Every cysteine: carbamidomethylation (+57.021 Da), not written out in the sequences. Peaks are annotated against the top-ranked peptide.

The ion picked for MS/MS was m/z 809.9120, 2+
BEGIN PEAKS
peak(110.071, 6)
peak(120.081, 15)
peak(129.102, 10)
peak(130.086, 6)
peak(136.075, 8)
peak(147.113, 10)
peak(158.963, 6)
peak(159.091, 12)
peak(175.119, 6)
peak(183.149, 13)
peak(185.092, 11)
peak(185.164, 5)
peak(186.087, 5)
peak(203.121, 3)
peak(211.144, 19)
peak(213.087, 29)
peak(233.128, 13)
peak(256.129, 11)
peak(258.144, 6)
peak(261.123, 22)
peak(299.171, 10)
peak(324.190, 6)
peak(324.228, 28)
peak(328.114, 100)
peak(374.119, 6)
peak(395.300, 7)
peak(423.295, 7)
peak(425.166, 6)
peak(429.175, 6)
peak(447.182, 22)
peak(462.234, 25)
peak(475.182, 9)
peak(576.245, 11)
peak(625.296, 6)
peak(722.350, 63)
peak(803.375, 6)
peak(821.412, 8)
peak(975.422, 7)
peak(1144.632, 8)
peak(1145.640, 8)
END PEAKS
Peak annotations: 120.08 immonium F; 129.10 y1-H2O; 130.09 y1-NH3; 136.08 immonium Y; 147.11 y1; 159.09 immonium W; 183.15 internal PL-CO; 185.09 a2; 211.14 internal PL; 213.09 b2; 233.13 internal PY-CO; 258.14 y2-H2O; 261.12 internal PY; 324.23 internal PLL; 328.11 b3; 423.30 internal PLLV; 462.23 y3; 475.18 b4; 576.25 internal PYWE; 625.30 y4; 722.35 y5; 821.41 y6; 1144.63 y9; 1145.64 y9 isotope
Assignment: PDDFPLLVPYWEK
Confidence in the match: almost certain, 99%
Monoisotopic mass: 1617.8079 Da
Error: +1.0 ppm
Matched intensity: 79%
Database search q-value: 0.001
Precursor neutral mass: 1617.809 Da
Order not fixed by the main ion series: P1-D2, P5-L7, W11-E12

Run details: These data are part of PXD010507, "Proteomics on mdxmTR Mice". Species sampled: Mus musculus. Experimental condition: strain: mdxmTR; material: skeletal muscle. Digestion enzyme: trypsin. The instrument used was Q Exactive.